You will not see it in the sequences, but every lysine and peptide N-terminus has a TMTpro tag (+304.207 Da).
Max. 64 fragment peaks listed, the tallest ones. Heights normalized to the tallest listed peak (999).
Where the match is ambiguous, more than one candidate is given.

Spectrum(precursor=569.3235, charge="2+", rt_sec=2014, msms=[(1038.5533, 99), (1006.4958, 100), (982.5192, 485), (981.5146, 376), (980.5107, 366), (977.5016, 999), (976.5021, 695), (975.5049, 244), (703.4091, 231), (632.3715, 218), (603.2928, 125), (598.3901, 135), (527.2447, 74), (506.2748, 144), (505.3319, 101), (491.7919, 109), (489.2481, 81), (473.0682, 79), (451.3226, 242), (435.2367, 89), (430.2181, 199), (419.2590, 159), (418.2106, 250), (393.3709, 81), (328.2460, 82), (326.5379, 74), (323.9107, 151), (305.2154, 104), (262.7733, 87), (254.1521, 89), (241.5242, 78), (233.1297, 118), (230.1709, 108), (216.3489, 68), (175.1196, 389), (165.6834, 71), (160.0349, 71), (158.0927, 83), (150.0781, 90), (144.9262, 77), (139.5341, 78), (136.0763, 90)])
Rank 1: NVNAPYR
Certainty: 90%
Modified residues: only the fixed ones
Monoisotopic mass: 1136.6263 Da
Cleavages seen: 4 of 6
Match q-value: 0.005
Neutral mass: 1136.632 Da
Order not fixed by the main ion series: V2-N3, P5-Y6
Fragment assignments: 136.0763 immonium Y, 158.0927 y1-NH3+, 175.1196 y1+, 305.2154 whole tag, 418.2106 y3-NH3+, 419.2590 b1+, 435.2367 y3+, 489.2481 y4-NH3+, 506.2748 y4+, 603.2928 y5-NH3+, 632.3715 b3+, 703.4091 b4+

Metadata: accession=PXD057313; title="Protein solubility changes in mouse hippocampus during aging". Source organism: Mus musculus. Experimental condition: run type: fraction series; material: hippocampus; fraction: 34. Digestion protease: trypsin. Measured on Orbitrap Exploris 480 (HCD).